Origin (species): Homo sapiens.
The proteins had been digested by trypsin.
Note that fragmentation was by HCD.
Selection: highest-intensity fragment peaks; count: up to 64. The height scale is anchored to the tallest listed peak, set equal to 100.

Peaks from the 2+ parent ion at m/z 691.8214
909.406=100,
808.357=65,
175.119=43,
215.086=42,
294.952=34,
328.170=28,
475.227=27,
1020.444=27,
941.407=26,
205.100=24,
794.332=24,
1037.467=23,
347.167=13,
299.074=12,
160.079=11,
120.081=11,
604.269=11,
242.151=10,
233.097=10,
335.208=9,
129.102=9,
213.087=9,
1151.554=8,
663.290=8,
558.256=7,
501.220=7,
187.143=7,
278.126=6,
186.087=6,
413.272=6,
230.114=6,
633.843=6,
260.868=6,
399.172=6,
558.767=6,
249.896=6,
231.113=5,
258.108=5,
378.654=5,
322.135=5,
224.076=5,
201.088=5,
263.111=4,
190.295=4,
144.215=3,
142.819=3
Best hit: MTLQTGFEQGDR [very high, 99%]
Modifications: none
Monoisotopic mass: 1381.6296 Da
Mass error: -1.0 ppm
Explained intensity: 65%
Cleavages seen: 8 of 11
Protein: Shugoshin 2 (SGO2, Q562F6)
Protein positions: 473-484
Taxon: Homo sapiens
Precursor neutral mass: 1381.628 Da
Peak assignments:
F immonium 120.081
y1+ 175.119
internal QG 186.087
a2+ 205.100
b2-H2O+ 215.086
internal QT 230.114
b2+ 233.097
internal LQ 242.151
internal EQ 258.108
b3-H2O+ 328.170
y3+ 347.167
y4+ 475.227
b5-NH3+ 558.256
y5+ 604.269
y7+ 808.357
y8+ 909.406
y9-NH3+ 1020.444
y9+ 1037.467